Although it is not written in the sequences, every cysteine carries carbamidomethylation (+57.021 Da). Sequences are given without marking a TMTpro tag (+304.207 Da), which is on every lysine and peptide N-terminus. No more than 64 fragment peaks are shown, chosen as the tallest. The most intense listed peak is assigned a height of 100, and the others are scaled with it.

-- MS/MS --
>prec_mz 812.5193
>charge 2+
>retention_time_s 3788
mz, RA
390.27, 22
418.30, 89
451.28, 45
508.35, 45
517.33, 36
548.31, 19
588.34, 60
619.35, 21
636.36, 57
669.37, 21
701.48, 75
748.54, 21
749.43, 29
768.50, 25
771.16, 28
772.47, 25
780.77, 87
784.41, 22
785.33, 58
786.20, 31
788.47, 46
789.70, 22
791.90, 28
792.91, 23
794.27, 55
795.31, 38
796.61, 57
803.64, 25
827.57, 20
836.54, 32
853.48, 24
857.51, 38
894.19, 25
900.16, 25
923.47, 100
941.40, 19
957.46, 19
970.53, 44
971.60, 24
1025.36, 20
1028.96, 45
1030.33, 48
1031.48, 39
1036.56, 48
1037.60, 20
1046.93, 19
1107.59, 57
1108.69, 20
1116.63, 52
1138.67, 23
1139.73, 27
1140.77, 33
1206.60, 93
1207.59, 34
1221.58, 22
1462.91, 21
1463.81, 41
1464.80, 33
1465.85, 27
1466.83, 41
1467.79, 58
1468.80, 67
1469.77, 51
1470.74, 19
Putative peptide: IVAISSIQGK
Match confidence: high, 99%
Alternatives: -
Modifications: only the fixed ones
Mass error: +1.5 ppm
Cleavages seen: 9 of 9
Protein: Dehydrogenase/reductase SDR family member 7B (DHRS7B, Q6IAN0)
Organism: Homo sapiens
Neutral mass: 1623.024 Da
Cleavage: one end was not made by the enzyme
Fragment annotation:
mz,ion
451.28,y1
508.35,y2
636.36,y3
749.43,y4
836.54,y5
923.47,y6
1036.56,y7
1107.59,y8
1206.60,y9
418.30,b1
517.33,b2
588.34,b3
701.48,b4
788.47,b5
1116.63,b8
619.35,y3-NH3
857.51,b6-H2O
970.53,b7-H2O
390.27,a1
803.64,parent-H2O++
971.60,b7-H2O M+1
1037.60,y7 M+1
1108.69,y8 M+1
1207.59,y9 M+1

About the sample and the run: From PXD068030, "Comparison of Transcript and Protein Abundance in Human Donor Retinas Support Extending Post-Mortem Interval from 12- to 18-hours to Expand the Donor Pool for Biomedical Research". The sample was sourced from Homo sapiens. The sample: material: retina (macular punch inferior to fovea); mixed in multiplex: post-mortem interval 12 h and 18 h, 7 donors; fraction: high pH fraction 35% acetonitrile. Cleaved with trypsin. The mass spectrometer used was Orbitrap Eclipse, with CID as the fragmentation method. Low-resolution MS/MS; allow 0.5 m/z on fragment masses.